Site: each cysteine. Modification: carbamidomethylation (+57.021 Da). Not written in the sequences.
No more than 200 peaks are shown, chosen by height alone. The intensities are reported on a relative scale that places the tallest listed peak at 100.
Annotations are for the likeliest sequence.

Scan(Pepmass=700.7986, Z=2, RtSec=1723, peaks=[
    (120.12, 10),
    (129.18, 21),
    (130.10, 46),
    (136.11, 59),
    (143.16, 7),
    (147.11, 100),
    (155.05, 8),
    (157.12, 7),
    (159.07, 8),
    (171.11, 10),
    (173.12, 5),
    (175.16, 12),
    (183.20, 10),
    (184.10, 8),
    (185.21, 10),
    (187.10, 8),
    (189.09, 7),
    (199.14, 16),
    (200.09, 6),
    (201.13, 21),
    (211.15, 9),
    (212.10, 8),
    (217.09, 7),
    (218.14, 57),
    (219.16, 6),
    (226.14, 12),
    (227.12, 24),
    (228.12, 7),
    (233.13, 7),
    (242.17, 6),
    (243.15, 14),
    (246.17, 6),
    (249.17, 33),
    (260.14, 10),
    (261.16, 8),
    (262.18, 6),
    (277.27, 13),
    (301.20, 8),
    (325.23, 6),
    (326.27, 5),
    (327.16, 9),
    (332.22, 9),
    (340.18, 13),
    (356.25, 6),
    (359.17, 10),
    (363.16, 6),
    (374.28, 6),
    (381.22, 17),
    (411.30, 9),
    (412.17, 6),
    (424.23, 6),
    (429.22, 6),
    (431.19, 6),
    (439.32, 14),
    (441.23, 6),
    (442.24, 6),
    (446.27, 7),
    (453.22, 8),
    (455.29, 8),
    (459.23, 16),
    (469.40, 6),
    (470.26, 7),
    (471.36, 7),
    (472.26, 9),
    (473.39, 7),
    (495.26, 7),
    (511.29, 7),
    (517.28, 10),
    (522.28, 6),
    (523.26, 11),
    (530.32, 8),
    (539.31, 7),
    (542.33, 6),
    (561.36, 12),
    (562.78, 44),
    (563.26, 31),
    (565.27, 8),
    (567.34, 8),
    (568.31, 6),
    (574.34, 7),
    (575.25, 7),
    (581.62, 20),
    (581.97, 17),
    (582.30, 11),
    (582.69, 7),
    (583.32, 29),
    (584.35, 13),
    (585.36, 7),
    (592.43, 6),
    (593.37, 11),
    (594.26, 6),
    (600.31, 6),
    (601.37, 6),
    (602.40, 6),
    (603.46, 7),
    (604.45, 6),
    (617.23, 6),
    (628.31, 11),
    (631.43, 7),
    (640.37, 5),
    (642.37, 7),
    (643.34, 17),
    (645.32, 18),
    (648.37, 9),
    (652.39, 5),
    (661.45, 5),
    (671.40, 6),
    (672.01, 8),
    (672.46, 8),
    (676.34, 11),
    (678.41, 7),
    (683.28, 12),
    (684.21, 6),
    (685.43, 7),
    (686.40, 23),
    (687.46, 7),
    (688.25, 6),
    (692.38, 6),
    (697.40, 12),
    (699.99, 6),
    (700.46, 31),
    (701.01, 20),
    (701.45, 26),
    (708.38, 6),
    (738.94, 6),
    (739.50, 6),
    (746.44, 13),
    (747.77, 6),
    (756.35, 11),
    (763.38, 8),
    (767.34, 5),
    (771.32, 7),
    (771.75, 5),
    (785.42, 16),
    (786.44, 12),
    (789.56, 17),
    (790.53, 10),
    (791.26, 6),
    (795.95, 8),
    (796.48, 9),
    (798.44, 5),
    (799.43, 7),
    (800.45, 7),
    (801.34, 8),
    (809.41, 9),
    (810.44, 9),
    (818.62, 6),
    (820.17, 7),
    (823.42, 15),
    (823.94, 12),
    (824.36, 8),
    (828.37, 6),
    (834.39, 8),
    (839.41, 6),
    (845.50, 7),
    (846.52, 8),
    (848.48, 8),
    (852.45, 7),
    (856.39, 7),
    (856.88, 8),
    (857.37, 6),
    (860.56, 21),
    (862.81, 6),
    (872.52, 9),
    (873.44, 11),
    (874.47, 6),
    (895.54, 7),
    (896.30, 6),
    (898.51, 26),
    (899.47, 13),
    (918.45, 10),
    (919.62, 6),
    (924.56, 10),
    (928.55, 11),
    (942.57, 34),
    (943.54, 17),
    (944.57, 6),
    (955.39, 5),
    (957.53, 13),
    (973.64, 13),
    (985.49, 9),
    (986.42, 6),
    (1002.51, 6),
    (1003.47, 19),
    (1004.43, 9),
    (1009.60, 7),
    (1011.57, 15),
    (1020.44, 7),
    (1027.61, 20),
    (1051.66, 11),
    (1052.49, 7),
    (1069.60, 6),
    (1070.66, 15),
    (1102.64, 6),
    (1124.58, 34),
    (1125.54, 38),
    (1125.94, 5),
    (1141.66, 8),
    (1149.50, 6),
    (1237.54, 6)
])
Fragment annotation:
| m/z | ion |
|---|---|
| 147.11 | y1 +Q |
| 218.14 | y2 +A |
| 381.22 | y3 +Y |
| 756.35 | y7 |
| 942.57 | y8 +W |
| 217.09 | b2 +DT |
| 459.23 | b4 +QN |
| 645.32 | b5 +W |
| 873.44 | b8 +GNG |
| 1020.44 | b9 +F |
| 129.18 | y1-H2O |
| 130.10 | y1-NH3 |
| 201.13 | y2-NH3 |
| 567.34 | y5-H2O |
| 199.14 | b2-H2O |
| 327.16 | b3-H2O |
| 441.23 | b4-H2O |
| 628.31 | b5-NH3 |
| 798.44 | b7-H2O |
| 799.43 | b7-NH3 |
| 856.39 | b8-NH3 |
| 1002.51 | b9-H2O |
| 1003.47 | b9-NH3 |
| 1237.54 | b11-NH3 |
| 189.09 | a2 |
| 431.19 | a4 |
| 120.12 | immonium F |
| 136.11 | immonium Y |
| 159.07 | immonium W |
| 874.47 | b8 13C |
| 943.54 | y8 13C |
| 1004.43 | b9-NH3 13C |
Possible identities:
#1 DTQNWGNGFYAQ	very high
PTMs: none
Molecular formula: C62H81N17O21
Monoisotopic mass: 1399.5793 Da
Backbone bonds with an ion: 7 of 11
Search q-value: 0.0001
Protein: Uncharacterized protein (Nmar_0478, A9A188)
Residues: 532-543
Neutral mass: 1399.583 Da

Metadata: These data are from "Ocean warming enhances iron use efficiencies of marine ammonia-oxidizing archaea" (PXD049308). This sample is of Nitrosopumilus maritimus SCM1 origin. Sample details: strain: SCM1; material: whole cells; medium: trace metal clean medium with 1 mM ammonia. Digest: trypsin. Acquisition instrument: Orbitrap Fusion. Fragment m/z values are accurate only to about 0.5.